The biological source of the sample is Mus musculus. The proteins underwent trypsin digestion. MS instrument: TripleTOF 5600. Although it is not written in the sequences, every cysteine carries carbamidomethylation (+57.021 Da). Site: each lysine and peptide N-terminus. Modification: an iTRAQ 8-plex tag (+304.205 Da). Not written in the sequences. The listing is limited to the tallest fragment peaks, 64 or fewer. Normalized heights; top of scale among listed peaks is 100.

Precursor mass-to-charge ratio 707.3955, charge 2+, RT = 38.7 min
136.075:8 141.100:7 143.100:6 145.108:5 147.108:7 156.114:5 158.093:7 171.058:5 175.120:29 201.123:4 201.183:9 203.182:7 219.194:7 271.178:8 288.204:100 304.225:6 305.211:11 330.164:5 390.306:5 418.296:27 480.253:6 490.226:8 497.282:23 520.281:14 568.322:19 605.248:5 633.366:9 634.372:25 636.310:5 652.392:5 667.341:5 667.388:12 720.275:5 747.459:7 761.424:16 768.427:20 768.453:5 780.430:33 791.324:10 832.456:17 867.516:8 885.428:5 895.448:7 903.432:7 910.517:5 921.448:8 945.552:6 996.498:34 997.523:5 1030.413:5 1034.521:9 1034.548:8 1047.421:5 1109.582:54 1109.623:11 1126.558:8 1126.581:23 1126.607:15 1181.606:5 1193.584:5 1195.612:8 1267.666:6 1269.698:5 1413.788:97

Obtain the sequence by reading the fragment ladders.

Neutral mass 1412.776 Da (precursor m/z 707.3955, 2+).

y ions: C-terminus first, starting mass water plus a proton (19.018):
y1 175.120: +156.102 = R
y2 288.204: +113.084 = L/I
y? 667.341: +379.137 = an unresolved gap
y? 780.430: +113.089 = L/I
y? 895.448: +115.018 = D
y? 996.498: +101.050 = T
Delta mass, final y ion to intact peptide (MH+): 417.29 = L/I with the terminal +304.21

b ladder as read from the N-terminus, with a proton (1.007) as the base:
b1 418.296: +417.289 = L/I with the terminal +304.21
b3 634.372: +216.076 = perhaps D + T, or E + S (order unknown)
b4 747.459: +113.087 = L/I
b5 910.517: +163.058 = Y
b7 1126.581: +216.064 = perhaps D + T, or E + S (order unknown)
How far from the last b ion to MH+ minus water? 269.19 = perhaps L/I + R (order unknown)

From these steps alone: LTDLY(216.064 Da)LR. Mass does not tell L from I, so L stands for either.

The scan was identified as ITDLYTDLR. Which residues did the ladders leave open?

Gap 216.064 -> TD (216.075)
The peptide's calculated mass is 1412.782 Da.

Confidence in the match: 99%
Marked peaks: Y immonium at 136.075; y1-NH3 at 158.093; y1 at 175.120; y2-NH3 at 271.178; y2 at 288.204; intact tag at 305.211; int. TDL at 330.164; a1 at 390.306; b1 at 418.296; b3 at 634.372; y5 at 667.341; b4 at 747.459; y6 at 780.430; y7 at 895.448; b5 at 910.517; y8 at 996.498; b7 at 1126.581; precursor at 1413.788